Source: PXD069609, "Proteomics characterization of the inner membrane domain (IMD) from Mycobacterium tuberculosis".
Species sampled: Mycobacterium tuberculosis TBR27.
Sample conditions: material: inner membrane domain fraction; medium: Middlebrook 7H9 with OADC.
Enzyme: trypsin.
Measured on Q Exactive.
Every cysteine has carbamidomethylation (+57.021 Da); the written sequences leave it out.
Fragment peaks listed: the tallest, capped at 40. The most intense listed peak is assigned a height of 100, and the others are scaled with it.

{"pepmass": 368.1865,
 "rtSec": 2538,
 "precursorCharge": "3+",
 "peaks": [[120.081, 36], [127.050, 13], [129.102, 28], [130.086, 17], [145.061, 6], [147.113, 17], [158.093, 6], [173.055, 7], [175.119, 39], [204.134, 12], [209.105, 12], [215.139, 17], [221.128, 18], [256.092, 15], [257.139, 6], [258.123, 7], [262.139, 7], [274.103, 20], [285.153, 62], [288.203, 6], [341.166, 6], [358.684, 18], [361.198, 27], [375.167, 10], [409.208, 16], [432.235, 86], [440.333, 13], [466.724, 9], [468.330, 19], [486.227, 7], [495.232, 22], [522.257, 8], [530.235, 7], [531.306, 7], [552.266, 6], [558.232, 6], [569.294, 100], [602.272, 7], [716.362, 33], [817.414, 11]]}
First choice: IGDTFHAWR - near certain, 99%
Modifications: none
Elemental formula: C51H71N15O13
Theoretical neutral mass: 1101.5356 Da
Error: +1.9 ppm
Protein match: site-specific DNA-methyltransferase (adenine-specific) (hsdM, A0A654ZZN3)
Protein positions: 447-455
Protein's organism: Mycobacterium tuberculosis
Observed mass: 1101.538 Da
Order taken from the database: none
Fragment assignments: {"120.08": "imm F", "145.06": "int. GD-CO", "158.09": "y1-NH3", "173.06": "int. GD", "175.12": "y1", "209.11": "int. HA", "256.09": "int. GDT-H2O", "258.12": "int. AW", "274.10": "int. GDT", "285.15": "y4^2+", "358.68": "y5^2+", "361.20": "y2", "409.21": "y6^2+", "432.24": "y3", "466.72": "y7^2+", "486.23": "y8-H2O^2+", "495.23": "y8^2+", "552.27": "y4-NH3", "569.29": "y4", "716.36": "y5", "817.41": "y6"}